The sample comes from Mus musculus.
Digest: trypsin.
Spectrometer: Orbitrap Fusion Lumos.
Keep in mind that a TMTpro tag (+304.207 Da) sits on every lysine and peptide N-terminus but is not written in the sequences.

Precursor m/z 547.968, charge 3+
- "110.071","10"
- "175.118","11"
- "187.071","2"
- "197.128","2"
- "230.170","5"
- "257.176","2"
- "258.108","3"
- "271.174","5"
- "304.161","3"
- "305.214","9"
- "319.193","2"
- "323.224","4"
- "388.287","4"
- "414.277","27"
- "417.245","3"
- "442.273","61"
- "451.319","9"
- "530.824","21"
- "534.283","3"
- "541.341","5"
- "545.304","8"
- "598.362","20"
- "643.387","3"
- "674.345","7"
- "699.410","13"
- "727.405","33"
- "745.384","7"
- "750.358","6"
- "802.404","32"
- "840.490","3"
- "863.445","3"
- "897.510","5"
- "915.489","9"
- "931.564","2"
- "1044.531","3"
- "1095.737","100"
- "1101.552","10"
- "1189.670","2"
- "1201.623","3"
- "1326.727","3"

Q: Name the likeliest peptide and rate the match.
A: HVGELGAEQLER
Estimated confidence: very strong, 99%

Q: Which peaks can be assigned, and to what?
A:
b1+: 442.27
b4+: 727.41
y7+: 802.40
a1+: 414.28
b3+: 598.36
a4+: 699.41
y1+: 175.12
imm H: 110.07
y10+: 1101.55
intact tag: 305.21
y8+: 915.49
y4+: 545.30
y6+: 745.38
y5+: 674.35
b6+: 897.51
b2++: 271.17
b2+: 541.34
y2+: 304.16
y9+: 1044.53
b5+: 840.49
y3+: 417.25
EQ internal: 258.11
GE internal: 187.07

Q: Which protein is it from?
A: Kelch-like protein 21 (Klhl21, Q3U410), residues 164 to 175.